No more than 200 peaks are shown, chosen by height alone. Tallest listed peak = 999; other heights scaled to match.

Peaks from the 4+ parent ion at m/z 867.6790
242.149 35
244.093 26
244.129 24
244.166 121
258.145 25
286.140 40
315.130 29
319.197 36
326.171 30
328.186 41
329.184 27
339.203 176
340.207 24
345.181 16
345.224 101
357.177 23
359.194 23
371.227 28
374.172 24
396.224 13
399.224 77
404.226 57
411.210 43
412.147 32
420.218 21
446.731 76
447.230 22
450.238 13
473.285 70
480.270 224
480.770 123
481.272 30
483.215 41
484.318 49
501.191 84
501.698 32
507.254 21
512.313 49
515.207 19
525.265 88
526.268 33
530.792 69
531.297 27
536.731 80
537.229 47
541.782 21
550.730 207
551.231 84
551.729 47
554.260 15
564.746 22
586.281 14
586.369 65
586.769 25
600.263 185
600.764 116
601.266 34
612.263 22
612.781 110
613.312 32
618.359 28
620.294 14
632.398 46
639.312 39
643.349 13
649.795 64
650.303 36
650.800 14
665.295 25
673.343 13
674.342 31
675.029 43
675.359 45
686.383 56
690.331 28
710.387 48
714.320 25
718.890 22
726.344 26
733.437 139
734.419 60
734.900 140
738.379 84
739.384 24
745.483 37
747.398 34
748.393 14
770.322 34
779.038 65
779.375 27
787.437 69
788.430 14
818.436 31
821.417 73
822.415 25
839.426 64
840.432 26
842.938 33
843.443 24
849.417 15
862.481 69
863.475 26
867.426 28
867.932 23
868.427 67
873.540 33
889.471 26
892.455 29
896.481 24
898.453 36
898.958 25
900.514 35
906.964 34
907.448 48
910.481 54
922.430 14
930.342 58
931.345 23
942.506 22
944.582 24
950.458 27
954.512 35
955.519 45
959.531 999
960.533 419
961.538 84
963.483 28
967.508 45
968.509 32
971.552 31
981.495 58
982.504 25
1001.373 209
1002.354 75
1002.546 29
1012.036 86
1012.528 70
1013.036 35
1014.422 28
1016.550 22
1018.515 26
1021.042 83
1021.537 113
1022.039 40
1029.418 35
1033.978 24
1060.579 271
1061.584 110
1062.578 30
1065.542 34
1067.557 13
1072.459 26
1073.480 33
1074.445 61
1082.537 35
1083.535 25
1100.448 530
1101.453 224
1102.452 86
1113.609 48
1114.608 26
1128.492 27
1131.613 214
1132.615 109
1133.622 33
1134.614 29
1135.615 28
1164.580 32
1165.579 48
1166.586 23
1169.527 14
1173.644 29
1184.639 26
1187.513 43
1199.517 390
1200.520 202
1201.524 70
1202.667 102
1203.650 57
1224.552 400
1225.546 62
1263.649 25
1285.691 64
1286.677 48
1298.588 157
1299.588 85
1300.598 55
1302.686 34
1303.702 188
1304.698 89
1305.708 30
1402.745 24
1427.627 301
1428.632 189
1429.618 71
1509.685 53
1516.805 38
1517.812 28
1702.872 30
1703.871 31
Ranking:
1) AVMDDHTC[Carbamidomethyl]AVVVEPIQGEGGVTAATPEFLQGLR (confidence 0.99)
Modifications: carbamidomethylation on C8
Molecular formula: C149H239N41O50S2
Precursor error: +0.2 ppm
Share of listed intensity explained: 64%
Source protein: Acetylornithine/succinyldiaminopimelate aminotransferase (argD, Q8X4S6)
Protein positions: 181-213
Taxon: Escherichia coli
Residues whose order the peaks leave open: A1-T7, P14-Q16, G17-E18, G19-V21, G31-R33
Explained peaks:
959.531  y8
1100.448  b10
960.533  y8 13C
1199.517  b11
1427.627  b13
1060.579  y9
1101.453  b10 13C
480.270  y8++
1131.613  y10
1001.373  b9
550.730  b10++
1200.520  b11 13C
1428.632  b13 13C
1303.702  y12
600.263  b11++
339.203  int(PIQ)
1298.588  b12
733.437  y6
480.770  y8++ 13C
600.764  b11++ 13C
1021.537  y20++ 13C
1061.584  y9 13C
1132.615  y10 13C
1202.667  y11
345.224  y3
1304.698  y12 13C
525.265  int(PIQGE)
1012.036  y20-H2O++
1102.452  b10 13C2
1299.588  b12 13C
551.231  b10++ 13C
501.191  b9++
961.538  y8 13C2
1021.042  y20++
473.285  y4
1201.524  b11 13C2
530.792  y9++
862.481  y7
586.369  y5
1285.691  y12-H2O
649.795  b12++
930.342  b8
1300.598  b12 13C2
907.448  y18-NH3++
1113.609  y10-H2O
1286.677  y12-NH3
551.729  b10++ 13C2
328.186  int(VVE)
1022.039  y20++ 13C2
1516.805  y15
242.149  int(IQ)
906.964  y18-H2O++
770.322  b7
601.266  b11++ 13C2
526.268  int(PIQGE) 13C
1133.622  y10 13C2
842.938  y17-H2O++
1703.871  y17 13C
1305.708  y12 13C2
481.272  y8++ 13C2
326.171  int(VEP)
1702.872  y17
1062.578  y9 13C2
315.130  int(QGE)
1517.812  y15 13C
531.297  y9++ 13C
329.184  int(GVTA)
1114.608  y10-H2O 13C
244.093  int(GEG)
1184.639  y23++
1072.459  a10
714.320  b13++
258.145  int(GVT)
340.207  int(PIQ) 13C
244.129  int(TAA)
843.443  y17-H2O++ 13C
374.172  int(PEF)
931.345  b8 13C
942.506  y8-NH3
396.224  int(PIQG)
643.349  y12-H2O++

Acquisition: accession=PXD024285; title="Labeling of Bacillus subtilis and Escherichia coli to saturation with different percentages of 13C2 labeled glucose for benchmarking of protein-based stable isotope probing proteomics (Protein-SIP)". Species in the dataset: Escherichia coli and Bacillus subtilis subsp. subtilis 6051-HGW. Benchmark for protein-based stable isotope probing: Escherichia coli and Bacillus subtilis pure cultures were grown to saturation labeling with glucose in which 0 to 10% was replaced by single-carbon labeled 13C2 glucose (eight levels, triplicate cultures). Proteomes were measured to test algorithms estimating 13C content of peptides. Experimental condition: strain: K12; material: cells; medium: M9 minimal medium with glucose; treatment: glucose-2-13C labeling; dose: 0% 13C2 glucose (natural abundance). The proteins had been digested by trypsin. Fragment spectra were generated by HCD and measured on Q Exactive Plus.